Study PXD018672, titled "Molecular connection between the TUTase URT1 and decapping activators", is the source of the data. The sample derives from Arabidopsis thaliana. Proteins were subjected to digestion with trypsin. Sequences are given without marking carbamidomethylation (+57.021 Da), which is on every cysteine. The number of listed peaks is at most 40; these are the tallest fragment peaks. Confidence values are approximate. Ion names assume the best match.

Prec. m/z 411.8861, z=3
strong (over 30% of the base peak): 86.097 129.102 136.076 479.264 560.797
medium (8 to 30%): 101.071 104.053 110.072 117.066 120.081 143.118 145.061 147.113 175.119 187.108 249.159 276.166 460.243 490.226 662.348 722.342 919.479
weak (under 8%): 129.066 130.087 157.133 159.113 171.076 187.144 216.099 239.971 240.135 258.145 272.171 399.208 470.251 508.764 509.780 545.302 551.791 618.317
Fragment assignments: y(1) +R = 175.12; y(2) +T = 276.17; y(5) +EKE = 662.35; y(8) +SAV = 919.48; y(8)(2+) = 460.24; y(9)(2+) +V = 509.78; y(10)(2+) +A = 545.30; b(2) +SG = 145.06; b(3) +A = 216.10; a(2) = 117.07
Likeliest peptide: SGAVSAVEKETR
Conf.: 99%
Monoisotopic mass: 1232.6361 Da; Precursor mass error: +0.3 ppm; Precursor neutral mass: 1232.636 Da; Order taken from the database: S1-G2, S5-V7, E8-E10